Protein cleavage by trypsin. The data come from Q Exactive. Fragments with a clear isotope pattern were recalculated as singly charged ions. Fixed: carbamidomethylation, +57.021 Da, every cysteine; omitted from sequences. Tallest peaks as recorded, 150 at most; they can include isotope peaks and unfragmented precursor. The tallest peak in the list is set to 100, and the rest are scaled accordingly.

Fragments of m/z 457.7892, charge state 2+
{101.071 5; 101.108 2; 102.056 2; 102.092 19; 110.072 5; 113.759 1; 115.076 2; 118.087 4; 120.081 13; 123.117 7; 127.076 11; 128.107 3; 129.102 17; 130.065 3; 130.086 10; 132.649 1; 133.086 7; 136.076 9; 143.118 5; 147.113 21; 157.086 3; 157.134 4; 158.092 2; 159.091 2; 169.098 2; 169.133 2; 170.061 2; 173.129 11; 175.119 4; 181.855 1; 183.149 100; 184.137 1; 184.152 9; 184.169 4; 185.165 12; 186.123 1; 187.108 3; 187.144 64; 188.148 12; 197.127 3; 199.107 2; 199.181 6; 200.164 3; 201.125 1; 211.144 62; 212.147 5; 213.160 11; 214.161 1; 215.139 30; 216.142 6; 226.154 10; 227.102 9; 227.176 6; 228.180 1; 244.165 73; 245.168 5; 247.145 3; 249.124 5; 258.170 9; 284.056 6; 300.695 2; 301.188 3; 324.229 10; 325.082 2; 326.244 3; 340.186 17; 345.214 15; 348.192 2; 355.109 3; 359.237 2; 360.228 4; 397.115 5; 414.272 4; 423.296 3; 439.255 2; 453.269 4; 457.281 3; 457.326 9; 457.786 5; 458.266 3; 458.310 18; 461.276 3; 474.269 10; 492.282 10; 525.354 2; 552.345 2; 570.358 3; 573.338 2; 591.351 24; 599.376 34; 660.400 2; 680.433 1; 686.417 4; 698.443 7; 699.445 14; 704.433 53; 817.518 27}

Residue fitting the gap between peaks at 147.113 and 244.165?
That is a gap of 97.052, so it matches proline (P) (residue mass 97.053).

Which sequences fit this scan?
PLIVFTPK [90%]

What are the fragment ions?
{"101.108": "Imm-K", "120.081": "Imm-F", "129.102": "y1-H2O+", "130.086": "y1-NH3+", "147.113": "y1+", "183.149": "a2+", "184.152": "a2+ 13C", "185.165": "IV-CO internal", "199.107": "TP internal", "199.181": "LI-CO internal", "211.144": "b2+", "212.147": "b2+ 13C", "213.160": "IV internal", "214.161": "IV internal 13C", "226.154": "y2-H2O+", "227.176": "LI internal", "228.180": "LI internal 13C", "244.165": "y2+", "245.168": "y2+ 13C", "247.145": "VF internal", "249.124": "FT internal", "324.229": "b3+", "326.244": "LIV internal", "345.214": "y3+", "348.192": "VFT internal", "360.228": "IVF internal", "423.296": "b4+", "457.786": "p++", "461.276": "IVFT internal", "474.269": "y4-H2O+", "492.282": "y4+", "573.338": "y5-H2O+", "591.351": "y5+", "686.417": "y6-H2O+", "704.433": "y6+", "817.518": "y7+"}

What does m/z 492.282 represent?
m/z 492.282, ion y4+, the last 4 residues (FTPK), charge 1+.

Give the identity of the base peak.
m/z 183.149, ion a2+, the first 2 residues (PL), charge 1+, minus CO.

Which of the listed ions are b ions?
b2, b3 and b4.